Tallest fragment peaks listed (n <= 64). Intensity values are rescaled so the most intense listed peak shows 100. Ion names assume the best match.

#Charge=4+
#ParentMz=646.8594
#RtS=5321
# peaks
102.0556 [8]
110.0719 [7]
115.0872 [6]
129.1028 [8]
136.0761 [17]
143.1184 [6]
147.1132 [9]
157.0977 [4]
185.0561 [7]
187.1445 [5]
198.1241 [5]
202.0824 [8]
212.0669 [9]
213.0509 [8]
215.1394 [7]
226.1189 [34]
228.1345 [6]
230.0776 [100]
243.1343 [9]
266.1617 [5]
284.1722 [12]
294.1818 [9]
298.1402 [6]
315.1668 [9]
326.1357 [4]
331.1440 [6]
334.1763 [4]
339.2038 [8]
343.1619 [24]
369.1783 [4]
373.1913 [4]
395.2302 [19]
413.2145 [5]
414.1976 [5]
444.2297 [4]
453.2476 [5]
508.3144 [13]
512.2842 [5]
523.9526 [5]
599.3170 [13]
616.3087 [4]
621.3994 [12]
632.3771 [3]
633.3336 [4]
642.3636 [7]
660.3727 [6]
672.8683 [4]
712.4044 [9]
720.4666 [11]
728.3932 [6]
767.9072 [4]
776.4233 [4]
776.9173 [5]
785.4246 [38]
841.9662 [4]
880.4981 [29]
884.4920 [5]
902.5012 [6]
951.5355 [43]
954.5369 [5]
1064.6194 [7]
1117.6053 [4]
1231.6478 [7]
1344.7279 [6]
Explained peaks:
- 147.1132: y(1) +K
- 284.1722: y(2) +H
- 413.2145: y(3) +E
- 512.2842: y(4) +V
- 599.3170: y(5) +S
- 712.4044: y(6) +L
- 954.5369: y(7) +K[+114.0429]
- 1117.6053: y(8) +Y
- 1231.6478: y(9) +N
- 1344.7279: y(10) +I
- 672.8683: y(10)^2
- 785.4246: y(12)^2 +PQ
- 523.9526: y(12)^3
- 841.9662: y(13)^2 +L
- 157.0977: b(2) +VG
- 660.3727: b(7)
- 902.5012: b(9) +LE
- 266.1617: y(2)-H2O
- 776.4233: y(12)-H2O^2
- 776.9173: y(12)-NH3^2
- 884.4920: b(9)-H2O
- 129.1028: a(2)
- 632.3771: a(7)
- 228.1345: int(GLG)
- 334.1763: int(LGY)
- 339.2038: int(LPQ)
- 453.2476: int(PQIN)
- 616.3087: int(PQINY)
- 633.3336: int(INYK[+114.0429])
- 102.0556: imm E
- 110.0719: imm H
- 136.0761: imm Y
Best hit: VGLGLGYLELPQINYK[+114.0429]LSVEHK
Confidence: 99%
Explained intensity: 35%; Bonds covered: 14 of 21; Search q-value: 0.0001; Protein match: Protein flightless-1 homolog (FLII, Q13045); Residues: 731-752; Order taken from the database: V1-G2, L3-Y7, L8-E9, P11-Q12
Likely interfering peptide: DNIAC[+57.0215]VILTFK [z=2] - b(2) 230.0776, y(2) 294.1818, b(3) 343.1619, y(3) 395.2302, b(4) 414.1976, y(4) 508.3144, y(5) 621.3994, y(6) 720.4666, y(7) 880.4981, y(8) 951.5355, y(9) 1064.6194

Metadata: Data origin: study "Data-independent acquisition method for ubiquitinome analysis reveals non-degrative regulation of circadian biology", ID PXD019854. Taxon: Homo sapiens. Recorded for this sample: strain: U2OS; material: cells; treatment: MG132 (proteasome inhibitor); dose: 10 µM; time: 4 h; medium: DMEM with 10% fetal bovine serum; extract: diGly (K-ε-GG) antibody enrichment; fraction: pool P2. Protease for the digest: trypsin. Instrument: Q Exactive (fragmentation by HCD).